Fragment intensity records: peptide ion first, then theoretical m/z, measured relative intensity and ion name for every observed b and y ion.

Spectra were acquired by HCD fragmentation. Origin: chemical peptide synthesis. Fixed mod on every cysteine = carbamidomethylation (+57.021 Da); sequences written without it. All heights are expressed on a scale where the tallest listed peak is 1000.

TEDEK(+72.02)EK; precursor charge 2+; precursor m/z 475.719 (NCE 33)
147.113 ... 1000 (y1+);
231.098 ... 102 (b2+);
276.155 ... 855 (y2+);
346.124 ... 80 (b3+);
476.271 ... 625 (y3+);
605.314 ... 145 (y4+)

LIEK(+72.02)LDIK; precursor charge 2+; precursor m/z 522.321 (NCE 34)
147.113 ... 288 (y1+);
227.175 ... 248 (b2+);
260.197 ... 452 (y2+);
375.224 ... 190 (y3+);
488.308 ... 213 (y4+);
556.334 ... 33 (b4+);
688.424 ... 254 (y5+);
784.445 ... 26 (b6+);
817.467 ... 1000 (y6+);
930.551 ... 271 (y7+)

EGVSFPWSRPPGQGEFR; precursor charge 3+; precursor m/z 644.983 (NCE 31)
175.119 ... 436 (y1+);
187.071 ... 305 (b2+);
226.119 ... 27 (y3++);
286.140 ... 81 (b3+);
322.187 ... 117 (y2+);
347.169 ... 8 (y6++);
395.696 ... 8 (y7++);
444.222 ... 4 (y8++);
451.230 ... 12 (y3+);
508.251 ... 39 (y4+);
520.240 ... 17 (b5+);
522.273 ... 18 (y9++);
565.789 ... 53 (y10++);
572.283 ... 13 (b10++);
617.293 ... 29 (b6+);
620.809 ... 19 (b11++);
658.828 ... 129 (y11++);
693.331 ... 22 (y6+);
707.355 ... 1000 (y12++);
713.349 ... 2 (b13++);
780.889 ... 106 (y13++);
790.384 ... 6 (y7+);
806.381 ... 6 (b15++);
824.405 ... 262 (y14++);
873.939 ... 32 (y15++);
887.437 ... 121 (y8+);
902.450 ... 31 (y16++);
1046.505 ... 18 (b9+);
1240.611 ... 5 (b11+)

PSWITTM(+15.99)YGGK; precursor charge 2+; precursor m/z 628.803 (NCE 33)
147.113 ... 166 (y1+);
185.092 ... 567 (b2+);
204.134 ... 88 (y2+);
261.156 ... 286 (y3+);
371.171 ... 420 (b3+);
424.219 ... 313 (y4+);
484.255 ... 67 (b4+);
571.254 ... 169 (y5+);
585.303 ... 35 (b5+);
672.302 ... 275 (y6+);
773.350 ... 1000 (y7+);
886.434 ... 595 (y8+);
1072.513 ... 325 (y9+);
1159.545 ... 396 (y10+)

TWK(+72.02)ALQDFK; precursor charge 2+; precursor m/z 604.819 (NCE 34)
147.113 ... 200 (y1+);
288.134 ... 342 (b2+);
294.181 ... 442 (y2+);
409.208 ... 259 (y3+);
458.232 ... 26 (b7++);
461.256 ... 40 (y7++);
488.250 ... 154 (b3+);
537.267 ... 195 (y4+);
554.295 ... 67 (y8++);
559.287 ... 58 (b4+);
650.351 ... 313 (y5+);
672.372 ... 20 (b5+);
721.388 ... 771 (y6+);
921.504 ... 1000 (y7+);
1107.583 ... 22 (y8+)

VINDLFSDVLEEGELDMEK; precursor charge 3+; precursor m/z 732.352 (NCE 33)
147.113 ... 368 (y1+);
213.160 ... 192 (b2+);
276.155 ... 156 (y2+);
407.196 ... 214 (y3+);
442.230 ... 236 (b4+);
522.223 ... 442 (y4+);
555.314 ... 197 (b5+);
635.307 ... 417 (y5+);
702.382 ... 197 (b6+);
764.349 ... 148 (y6+);
821.371 ... 1000 (y7+);
904.441 ... 367 (b8+);
950.414 ... 456 (y8+);
1003.509 ... 246 (b9+);
1079.456 ... 651 (y9+);
1192.540 ... 166 (y10+)

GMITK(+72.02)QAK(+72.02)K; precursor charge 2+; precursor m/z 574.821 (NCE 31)
147.113 ... 320 (y1+);
189.069 ... 571 (b2+);
302.153 ... 203 (b3+);
302.162 ... 203 (b5++);
347.229 ... 302 (y2+);
373.724 ... 35 (y5++);
403.201 ... 101 (b4+);
418.266 ... 320 (y3+);
424.248 ... 171 (y6++);
480.790 ... 151 (y7++);
546.325 ... 370 (y4+);
603.317 ... 31 (b5+);
746.441 ... 452 (y5+);
802.413 ... 29 (b7+);
847.488 ... 1000 (y6+);
960.572 ... 361 (y7+);
1002.529 ... 18 (b8+)

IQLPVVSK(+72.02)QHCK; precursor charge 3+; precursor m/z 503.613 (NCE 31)
147.113 ... 588 (y1+);
242.150 ... 1000 (b2+);
355.234 ... 104 (b3+);
386.692 ... 54 (y5++);
533.319 ... 6 (b9++);
551.355 ... 13 (b5+);
577.803 ... 4 (y9++);
681.864 ... 8 (b11++);
772.377 ... 8 (y5+);
859.409 ... 19 (y6+);
958.477 ... 3 (y7+)

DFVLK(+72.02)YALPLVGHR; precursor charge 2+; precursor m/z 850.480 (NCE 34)
175.119 ... 145 (y1+);
263.103 ... 537 (b2+);
312.178 ... 22 (y2+);
362.171 ... 492 (b3+);
369.199 ... 127 (y3+);
468.268 ... 30 (y4+);
475.255 ... 96 (b4+);
581.352 ... 25 (y5+);
675.371 ... 67 (b5+);
678.405 ... 605 (y6+);
791.489 ... 226 (y7+);
862.526 ... 505 (y8+);
909.472 ... 38 (b7+);
1025.589 ... 1000 (y9+);
1225.705 ... 363 (y10+);
1338.789 ... 248 (y11+)